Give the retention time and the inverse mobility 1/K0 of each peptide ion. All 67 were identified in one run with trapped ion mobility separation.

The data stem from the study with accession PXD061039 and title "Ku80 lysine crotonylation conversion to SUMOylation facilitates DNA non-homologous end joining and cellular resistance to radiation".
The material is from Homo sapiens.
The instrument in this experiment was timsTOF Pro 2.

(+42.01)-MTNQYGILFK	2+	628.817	66.8	0.958
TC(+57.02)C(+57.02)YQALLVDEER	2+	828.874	37.3	1.071
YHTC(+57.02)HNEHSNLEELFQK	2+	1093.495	17.1	1.204
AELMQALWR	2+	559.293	50.3	0.871
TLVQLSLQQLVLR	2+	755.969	75.7	1.055
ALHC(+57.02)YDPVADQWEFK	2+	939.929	42.7	1.145
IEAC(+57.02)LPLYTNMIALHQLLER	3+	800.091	81.3	1.030
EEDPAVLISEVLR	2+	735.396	79.2	1.016
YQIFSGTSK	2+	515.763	17.9	0.857
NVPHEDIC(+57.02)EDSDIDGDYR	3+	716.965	24.2	0.927
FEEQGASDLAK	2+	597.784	11.7	0.932
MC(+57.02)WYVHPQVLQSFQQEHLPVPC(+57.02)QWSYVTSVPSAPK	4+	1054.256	76.5	0.975
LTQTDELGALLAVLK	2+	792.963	82.8	1.067
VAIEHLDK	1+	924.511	7.4	1.096
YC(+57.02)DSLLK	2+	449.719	15.5	0.845
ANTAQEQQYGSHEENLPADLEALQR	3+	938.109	40.9	1.024
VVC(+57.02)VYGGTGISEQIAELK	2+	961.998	55.1	1.292
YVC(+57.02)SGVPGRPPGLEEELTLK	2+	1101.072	44.9	1.239
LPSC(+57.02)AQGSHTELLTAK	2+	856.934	16.8	1.157
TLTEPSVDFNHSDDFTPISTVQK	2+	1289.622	51.2	1.316
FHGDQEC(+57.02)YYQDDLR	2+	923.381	18.3	1.102
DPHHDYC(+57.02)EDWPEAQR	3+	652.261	15.0	0.837
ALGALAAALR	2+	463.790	38.3	0.827
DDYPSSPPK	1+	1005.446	7.8	1.152
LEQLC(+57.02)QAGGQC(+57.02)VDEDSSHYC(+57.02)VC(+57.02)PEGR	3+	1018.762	29.2	1.035
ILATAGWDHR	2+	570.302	15.7	0.932
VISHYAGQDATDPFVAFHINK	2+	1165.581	45.3	1.327
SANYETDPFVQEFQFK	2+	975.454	63.9	1.156
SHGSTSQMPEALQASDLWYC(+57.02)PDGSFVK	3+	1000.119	63.1	1.056
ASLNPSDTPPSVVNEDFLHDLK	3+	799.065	59.1	1.010
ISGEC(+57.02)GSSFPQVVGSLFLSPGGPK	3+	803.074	78.9	1.051
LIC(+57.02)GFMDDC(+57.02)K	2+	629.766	32.5	0.936
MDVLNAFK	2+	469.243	42.6	0.818
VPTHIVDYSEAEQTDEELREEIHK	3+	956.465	40.3	1.128
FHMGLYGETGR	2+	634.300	22.6	0.946
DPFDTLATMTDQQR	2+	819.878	57.2	1.065
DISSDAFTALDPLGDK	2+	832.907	71.2	1.080
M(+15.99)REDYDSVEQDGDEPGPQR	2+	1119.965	11.1	1.164
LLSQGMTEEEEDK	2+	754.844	15.4	1.026
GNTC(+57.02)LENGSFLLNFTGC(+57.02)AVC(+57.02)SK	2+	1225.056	69.9	1.326
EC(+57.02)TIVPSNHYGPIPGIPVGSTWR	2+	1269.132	59.7	1.302
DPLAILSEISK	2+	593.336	73.4	0.888
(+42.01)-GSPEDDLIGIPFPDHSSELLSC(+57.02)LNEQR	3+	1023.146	81.5	1.045
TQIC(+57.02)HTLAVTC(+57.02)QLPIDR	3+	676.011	40.5	0.865
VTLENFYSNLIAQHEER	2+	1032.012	59.2	1.225
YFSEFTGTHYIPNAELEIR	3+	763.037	57.2	0.934
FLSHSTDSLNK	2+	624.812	8.0	0.949
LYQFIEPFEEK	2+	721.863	57.2	1.009
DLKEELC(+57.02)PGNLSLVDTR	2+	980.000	53.2	1.184
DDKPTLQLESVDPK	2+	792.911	29.6	1.070
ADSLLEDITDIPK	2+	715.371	67.5	1.029
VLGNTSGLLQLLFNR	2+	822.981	82.8	1.072
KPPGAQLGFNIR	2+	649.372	25.0	0.963
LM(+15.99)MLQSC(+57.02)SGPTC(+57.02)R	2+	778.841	19.8	1.028
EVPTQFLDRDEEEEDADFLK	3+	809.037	54.7	0.960
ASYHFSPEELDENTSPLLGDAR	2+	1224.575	52.5	1.297
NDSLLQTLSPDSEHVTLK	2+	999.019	48.4	1.202
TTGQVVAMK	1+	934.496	7.3	1.096
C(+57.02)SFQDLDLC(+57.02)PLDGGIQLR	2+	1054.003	73.6	1.207
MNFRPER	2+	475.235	6.4	0.813
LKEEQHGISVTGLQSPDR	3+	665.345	17.0	0.873
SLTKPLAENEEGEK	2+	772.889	8.0	1.016
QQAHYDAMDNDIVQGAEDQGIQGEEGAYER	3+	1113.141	48.0	1.050
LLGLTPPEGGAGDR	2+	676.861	37.1	0.982
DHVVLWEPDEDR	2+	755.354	32.7	1.032
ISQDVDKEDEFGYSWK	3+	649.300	33.7	0.854
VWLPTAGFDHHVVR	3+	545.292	36.6	0.861